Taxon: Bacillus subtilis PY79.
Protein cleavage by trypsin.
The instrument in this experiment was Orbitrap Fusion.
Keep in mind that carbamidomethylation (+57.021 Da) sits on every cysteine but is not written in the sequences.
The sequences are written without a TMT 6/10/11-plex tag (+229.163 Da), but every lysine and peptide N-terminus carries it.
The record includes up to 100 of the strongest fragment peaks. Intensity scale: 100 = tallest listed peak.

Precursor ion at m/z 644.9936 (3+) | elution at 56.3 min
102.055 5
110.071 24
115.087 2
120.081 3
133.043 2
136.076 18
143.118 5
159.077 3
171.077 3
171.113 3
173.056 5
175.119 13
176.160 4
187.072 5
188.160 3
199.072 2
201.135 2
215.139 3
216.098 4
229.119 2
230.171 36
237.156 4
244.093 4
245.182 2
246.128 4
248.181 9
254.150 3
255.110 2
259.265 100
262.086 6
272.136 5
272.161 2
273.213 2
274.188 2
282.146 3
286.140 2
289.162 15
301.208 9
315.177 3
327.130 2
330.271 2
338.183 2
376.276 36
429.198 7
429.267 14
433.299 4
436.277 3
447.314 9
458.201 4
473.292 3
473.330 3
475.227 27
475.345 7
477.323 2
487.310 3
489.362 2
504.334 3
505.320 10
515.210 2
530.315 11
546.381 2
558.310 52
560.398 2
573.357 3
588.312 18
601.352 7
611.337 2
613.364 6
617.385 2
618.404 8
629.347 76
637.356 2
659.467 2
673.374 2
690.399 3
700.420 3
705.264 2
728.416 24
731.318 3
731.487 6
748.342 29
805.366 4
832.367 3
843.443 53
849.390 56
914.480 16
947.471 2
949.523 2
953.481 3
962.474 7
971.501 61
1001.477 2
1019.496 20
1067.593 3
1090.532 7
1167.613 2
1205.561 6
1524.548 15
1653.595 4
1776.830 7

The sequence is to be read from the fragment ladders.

Neutral mass 1931.959 Da (precursor m/z 644.9936, 3+).

y series from the C-terminal end, starting value H2O + H+ (19.018):
y1 175.119: +156.101 = R
y2 289.162: +114.043 = N
y(n) 475.227: +186.065 = a gap (could be W, or A + D, or E + G, in either order)
y(n) 588.312: +113.085 = L/I
y(n) 748.342: +160.030 = C(+57.02)
y(n) 849.390: +101.048 = T
y(n) 962.474: +113.084 = L/I
y(n) 1019.496: +57.022 = G
y(n) 1090.532: +71.036 = A
y(n) 1205.561: +115.029 = D
From the final y ion to the whole peptide (MH+): 727.41 = a stretch that the mass alone does not identify

b series from the N-terminal end, starting value H+ (1.007):
b1 301.208: +300.201 = A with the terminal +229.16
b2 429.267: +128.059 = Q
b3 558.310: +129.043 = E
b4 629.347: +71.037 = A
b5 728.416: +99.069 = V
b6 843.443: +115.027 = D
b7 914.480: +71.037 = A
b8 971.501: +57.021 = G

Reading, N- to C-terminus: AQEAVDAGLTCL<gap 186.065>NR (unresolved stretches are given as masses). L = Leu or Ile.

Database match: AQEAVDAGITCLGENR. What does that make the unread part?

186.065: GE, 186.064 by calculation
Its calculated mass is 1931.957 Da, and the precursor gives 1931.959.

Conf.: almost certain
Assigned peaks: 175.12 (y1); 289.16 (y2); 475.23 (y4); 588.31 (y5); 748.34 (y6); 849.39 (y7); 962.47 (y8); 1019.50 (y9); 1090.53 (y10); 1205.56 (y11); 301.21 (b1); 429.27 (b2); 558.31 (b3); 629.35 (b4); 728.42 (b5); 843.44 (b6); 914.48 (b7); 971.50 (b8); 272.14 (y2-NH3); 458.20 (y4-NH3); 731.32 (y6-NH3); 832.37 (y7-NH3); 1001.48 (y9-H2O); 611.34 (b4-H2O); 1167.61 (b10-H2O); 273.21 (a1); 530.32 (a3); 601.35 (a4); 700.42 (a5); 143.12 (int(AV-CO)); 159.08 (int(DA-CO)); 171.11 (int(AV)); 187.07 (int(DA)); 215.14 (int(IT)); 216.10 (int(EN-CO)); 244.09 (int(EN)); 254.15 (int(GIT-H2O)); 262.09 (int(TC)); 272.16 (int(GIT)); 286.14 (int(AVD)); 102.06 (Imm-E); 133.04 (Imm-C(cam)); 230.17 (tag ion)